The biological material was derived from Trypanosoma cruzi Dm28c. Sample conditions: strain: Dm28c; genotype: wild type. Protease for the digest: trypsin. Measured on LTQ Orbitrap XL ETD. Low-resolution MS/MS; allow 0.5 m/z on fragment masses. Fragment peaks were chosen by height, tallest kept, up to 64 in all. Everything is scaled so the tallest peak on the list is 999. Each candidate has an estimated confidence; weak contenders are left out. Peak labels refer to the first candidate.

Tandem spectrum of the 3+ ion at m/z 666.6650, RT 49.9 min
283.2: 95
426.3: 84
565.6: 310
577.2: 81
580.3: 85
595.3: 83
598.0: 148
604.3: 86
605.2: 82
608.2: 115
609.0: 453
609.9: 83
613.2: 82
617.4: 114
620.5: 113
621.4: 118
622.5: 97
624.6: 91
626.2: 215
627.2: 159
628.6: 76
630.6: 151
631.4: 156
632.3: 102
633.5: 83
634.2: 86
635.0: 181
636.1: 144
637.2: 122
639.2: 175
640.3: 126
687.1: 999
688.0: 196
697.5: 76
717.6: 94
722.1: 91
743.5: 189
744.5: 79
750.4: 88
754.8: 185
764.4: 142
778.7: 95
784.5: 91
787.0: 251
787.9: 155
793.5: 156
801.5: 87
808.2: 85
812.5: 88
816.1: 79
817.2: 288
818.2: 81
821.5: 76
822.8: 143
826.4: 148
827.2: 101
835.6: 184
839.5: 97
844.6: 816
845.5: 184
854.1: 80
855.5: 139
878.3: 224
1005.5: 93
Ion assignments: 565.6 y10++; 609.0 y11++; 687.1 y13++; 743.5 y14++; 787.0 y15++; 844.6 y16++; 426.3 b3; 626.2 b5; 620.5 b12++; 764.4 b7-H2O; 283.2 a2
Proposed sequence: FYDSLGVSPDASVDEIKR
Conf.: 90%
PTMs: none
Molecular formula: C88H136N22O31
Calculated mass: 1996.9742 Da
Intensity explained: 37%
Bond coverage: 7 of 17
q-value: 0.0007
Protein's organism: Trypanosoma cruzi
Stretches of unproven order: F1-Y2, G6-V7, P9-S12, V13-R18